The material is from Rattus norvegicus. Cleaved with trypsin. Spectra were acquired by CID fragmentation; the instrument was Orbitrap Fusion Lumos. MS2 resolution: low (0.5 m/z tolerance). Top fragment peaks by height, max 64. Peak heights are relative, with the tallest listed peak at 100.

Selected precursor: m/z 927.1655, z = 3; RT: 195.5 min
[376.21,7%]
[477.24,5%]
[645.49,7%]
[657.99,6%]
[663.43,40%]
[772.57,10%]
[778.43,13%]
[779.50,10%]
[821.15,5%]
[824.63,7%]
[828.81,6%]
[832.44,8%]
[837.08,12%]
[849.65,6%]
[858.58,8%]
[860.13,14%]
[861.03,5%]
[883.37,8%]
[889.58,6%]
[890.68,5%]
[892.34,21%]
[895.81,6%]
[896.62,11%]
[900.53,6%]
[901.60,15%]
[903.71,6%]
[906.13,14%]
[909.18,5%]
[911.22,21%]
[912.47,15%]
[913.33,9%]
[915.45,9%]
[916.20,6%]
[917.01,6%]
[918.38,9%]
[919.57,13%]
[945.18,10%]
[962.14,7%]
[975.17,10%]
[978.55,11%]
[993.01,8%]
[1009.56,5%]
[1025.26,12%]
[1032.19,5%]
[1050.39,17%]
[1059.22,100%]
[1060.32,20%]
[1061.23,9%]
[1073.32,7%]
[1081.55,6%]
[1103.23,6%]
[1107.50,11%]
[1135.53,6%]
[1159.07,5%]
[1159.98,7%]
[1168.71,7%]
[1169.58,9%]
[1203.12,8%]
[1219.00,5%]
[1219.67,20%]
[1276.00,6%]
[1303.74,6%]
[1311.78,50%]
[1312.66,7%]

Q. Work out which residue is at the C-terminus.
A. K, lysine.

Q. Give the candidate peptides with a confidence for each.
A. {"(tmt)-LFQLTVERTPEEESIDWTK(tmt)": 0.99}

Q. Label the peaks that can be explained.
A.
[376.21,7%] y1
[477.24,5%] y2
[645.49,7%] ?
[657.99,6%] ?
[663.43,40%] y3
[772.57,10%] b11(2+)
[778.43,13%] y4
[779.50,10%] ?
[821.15,5%] ?
[824.63,7%] ?
[828.81,6%] ?
[832.44,8%] b5
[837.08,12%] b12(2+)
[849.65,6%] ?
[858.58,8%] ?
[860.13,14%] ?
[861.03,5%] ?
[883.37,8%] ?
[889.58,6%] ?
[890.68,5%] ?
[892.34,21%] ?
[895.81,6%] ?
[896.62,11%] ?
[900.53,6%] ?
[901.60,15%] b13(2+)
[903.71,6%] ?
[906.13,14%] ?
[909.18,5%] ?
[911.22,21%] ?
[912.47,15%] ?
[913.33,9%] ?
[915.45,9%] ?
[916.20,6%] ?
[917.01,6%] ?
[918.38,9%] ?
[919.57,13%] ?
[945.18,10%] b14(2+)
[962.14,7%] ?
[975.17,10%] ?
[978.55,11%] y6
[993.01,8%] ?
[1009.56,5%] ?
[1025.26,12%] y15(2+)
[1032.19,5%] ?
[1050.39,17%] ?
[1059.22,100%] b16(2+)
[1060.32,20%] ?
[1061.23,9%] ?
[1073.32,7%] ?
[1081.55,6%] y16(2+)
[1103.23,6%] ?
[1107.50,11%] y7
[1135.53,6%] ?
[1159.07,5%] ?
[1159.98,7%] ?
[1168.71,7%] ?
[1169.58,9%] ?
[1203.12,8%] ?
[1219.00,5%] ?
[1219.67,20%] ?
[1276.00,6%] ?
[1303.74,6%] ?
[1311.78,50%] ?
[1312.66,7%] ?

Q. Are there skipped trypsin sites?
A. Yes: after R8 (1 in all).

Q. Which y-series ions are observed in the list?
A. y1, y2, y3, y4, y6, y7, y15 and y16.

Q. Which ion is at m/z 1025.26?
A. The peak at m/z 1025.26 belongs to y15(2+), i.e. the last 15 residues (TVERTPEEESIDWTK), charge 2+.

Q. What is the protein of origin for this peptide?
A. Lman2 protein (Lman2, B0BNG3), residues 275 to 293; the same sequence is also encoded elsewhere (other genes: 1).